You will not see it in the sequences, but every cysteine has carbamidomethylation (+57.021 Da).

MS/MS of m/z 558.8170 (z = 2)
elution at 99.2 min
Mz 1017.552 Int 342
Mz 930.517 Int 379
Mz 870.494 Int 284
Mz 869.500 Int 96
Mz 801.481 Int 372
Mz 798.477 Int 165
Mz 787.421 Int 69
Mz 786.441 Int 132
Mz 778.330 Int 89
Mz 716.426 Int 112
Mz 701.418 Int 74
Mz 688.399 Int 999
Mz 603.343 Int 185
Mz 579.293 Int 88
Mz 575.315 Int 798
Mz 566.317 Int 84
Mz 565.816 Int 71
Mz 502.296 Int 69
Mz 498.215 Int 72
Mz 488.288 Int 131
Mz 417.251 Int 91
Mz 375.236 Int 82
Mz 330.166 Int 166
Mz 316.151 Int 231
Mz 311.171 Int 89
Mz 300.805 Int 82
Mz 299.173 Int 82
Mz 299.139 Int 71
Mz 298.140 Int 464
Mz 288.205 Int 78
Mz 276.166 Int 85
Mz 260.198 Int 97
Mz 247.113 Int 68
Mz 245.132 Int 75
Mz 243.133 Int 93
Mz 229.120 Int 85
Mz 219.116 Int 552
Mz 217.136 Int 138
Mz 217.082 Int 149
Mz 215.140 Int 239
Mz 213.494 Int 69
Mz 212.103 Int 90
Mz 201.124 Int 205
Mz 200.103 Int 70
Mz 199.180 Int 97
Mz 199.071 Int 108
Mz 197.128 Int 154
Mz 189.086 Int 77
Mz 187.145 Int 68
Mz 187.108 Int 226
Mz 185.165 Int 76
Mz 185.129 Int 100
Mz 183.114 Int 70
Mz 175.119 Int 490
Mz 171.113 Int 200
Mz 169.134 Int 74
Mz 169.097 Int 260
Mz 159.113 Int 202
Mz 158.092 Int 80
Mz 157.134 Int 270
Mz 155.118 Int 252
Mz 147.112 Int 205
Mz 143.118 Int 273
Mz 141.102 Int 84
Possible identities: {"VSEILSALER": "99%"}
Modified residues: none | Formula: C48H85N13O17 | Precursor mass error: +0.7 ppm | Bonds covered: 8 of 9 | Stretches of unproven order: L8-E9
Matched peaks: int AL-CO at 157.134, y1-NH3 at 158.092, a2 at 159.113, b2-H2O at 169.097, y1 at 175.119, int LS-H2O at 183.114, int AL at 185.129, b2 at 187.108, int SE-CO at 189.086, int SE-H2O at 199.071, int LS at 201.124, int EI-CO at 215.140, int SE at 217.082, int EI at 243.133, b3-H2O at 298.140, b3 at 316.151, int SEI at 330.166, y3 at 417.251, y4 at 488.288, y5 at 575.315, y6 at 688.399, y7 at 801.481, y8 at 930.517, y9 at 1017.552

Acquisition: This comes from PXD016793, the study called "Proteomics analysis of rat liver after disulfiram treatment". The sample is from Rattus norvegicus. Liver homogenized in sodium deoxycholate buffer, reduced/alkylated (TCEP, chloroacetamide), trypsin digested, SDB-RPS StageTip cleanup; nanoLC C18 120 min gradient, Q Exactive HF-X DDA top20 HCD positive mode; MaxQuant LFQ. Sample details: strain: Sprague-Dawley; material: liver; treatment: disulfiram; dose: 100 mg/kg body weight; medium: standard diet; time: 12 weeks. Digest: trypsin. Method used for fragmentation: HCD.